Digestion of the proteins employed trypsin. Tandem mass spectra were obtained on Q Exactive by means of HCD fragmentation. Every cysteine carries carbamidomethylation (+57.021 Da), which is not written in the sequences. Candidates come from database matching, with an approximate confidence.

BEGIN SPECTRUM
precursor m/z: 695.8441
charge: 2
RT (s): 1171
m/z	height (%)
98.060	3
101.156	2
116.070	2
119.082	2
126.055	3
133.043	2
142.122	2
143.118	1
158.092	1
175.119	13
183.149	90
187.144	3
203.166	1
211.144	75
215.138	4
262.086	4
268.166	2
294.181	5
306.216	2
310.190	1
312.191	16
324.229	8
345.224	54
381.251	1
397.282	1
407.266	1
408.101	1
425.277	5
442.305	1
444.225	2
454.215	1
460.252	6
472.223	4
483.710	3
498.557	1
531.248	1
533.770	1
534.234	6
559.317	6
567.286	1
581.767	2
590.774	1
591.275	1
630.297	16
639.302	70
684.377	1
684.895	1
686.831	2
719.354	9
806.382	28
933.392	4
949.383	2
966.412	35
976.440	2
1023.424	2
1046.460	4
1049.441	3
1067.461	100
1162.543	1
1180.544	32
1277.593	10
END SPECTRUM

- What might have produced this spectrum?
  IPITCSCVDGIR (firm)

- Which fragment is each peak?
  - imm C(cam), 133.04
- y1-NH3, 158.09
- y1, 175.12
- a2, 183.15
- internal IT-CO, 187.14
- b2, 211.14
- internal IT, 215.14
- internal TC, 262.09
- internal PIT-H2O, 294.18
- b3-H2O, 306.22
- internal PIT, 312.19
- b3, 324.23
- y3, 345.22
- a4, 397.28
- b4-H2O, 407.27
- internal CSC, 408.10
- b4, 425.28
- y4, 460.25
- internal PITC, 472.22
- y8++, 483.71
- y9++, 534.23
- y5, 559.32
- y10-H2O++, 581.77
- y10++, 590.77
- y10++ isotope, 591.28
- y11-H2O++, 630.30
- y11++, 639.30
- y6, 719.35
- y7, 806.38
- y8-NH3, 949.38
- y8, 966.41
- b9, 1046.46
- y9-H2O, 1049.44
- y9, 1067.46
- y10-H2O, 1162.54
- y10, 1180.54
- y11, 1277.59

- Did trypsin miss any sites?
  Zero missed sites.

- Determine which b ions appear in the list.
  b2, b3, b4 and b9.

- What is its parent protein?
  LysM domain-containing GPI-anchored protein 1 (LYM1, Q93ZH0, Arabidopsis thaliana), residues 94 to 105; the same sequence is also encoded elsewhere (other genes: 3).